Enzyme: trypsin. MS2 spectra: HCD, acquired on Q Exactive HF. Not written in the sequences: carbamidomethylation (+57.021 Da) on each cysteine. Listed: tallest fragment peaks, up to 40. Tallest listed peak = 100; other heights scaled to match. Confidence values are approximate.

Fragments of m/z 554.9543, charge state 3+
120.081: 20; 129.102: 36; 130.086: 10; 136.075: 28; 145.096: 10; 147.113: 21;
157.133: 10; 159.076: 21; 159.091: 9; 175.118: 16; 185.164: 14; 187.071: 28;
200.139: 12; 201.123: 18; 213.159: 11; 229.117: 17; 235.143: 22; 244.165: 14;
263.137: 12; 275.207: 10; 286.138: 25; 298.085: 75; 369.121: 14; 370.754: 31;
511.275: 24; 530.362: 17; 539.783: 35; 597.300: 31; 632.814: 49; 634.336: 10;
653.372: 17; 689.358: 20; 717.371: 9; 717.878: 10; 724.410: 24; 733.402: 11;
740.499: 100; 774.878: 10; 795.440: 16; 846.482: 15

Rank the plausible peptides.
GEVIADGPEAAHDILR [99%]

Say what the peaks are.
632.814 y12^2; 539.783 y10^2; 597.300 y11^2; 187.071 b2; 286.138 b3; 511.275 y9^2; 724.410 y6; 159.076 a2; 689.358 y13^2; 653.372 y5; 175.118 y1; 795.440 y7

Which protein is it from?
DNA-directed RNA polymerase subunit beta' (rpoC, A0A1E3UUN7, Shewanella xiamenensis), residues 1207 to 1222.

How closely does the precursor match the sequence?
Since the calculated m/z is 554.9530, the error works out to +2.3 ppm.

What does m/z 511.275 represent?
It is y9^2 at m/z 511.275: the last 9 residues (PEAAHDILR), charge 2+.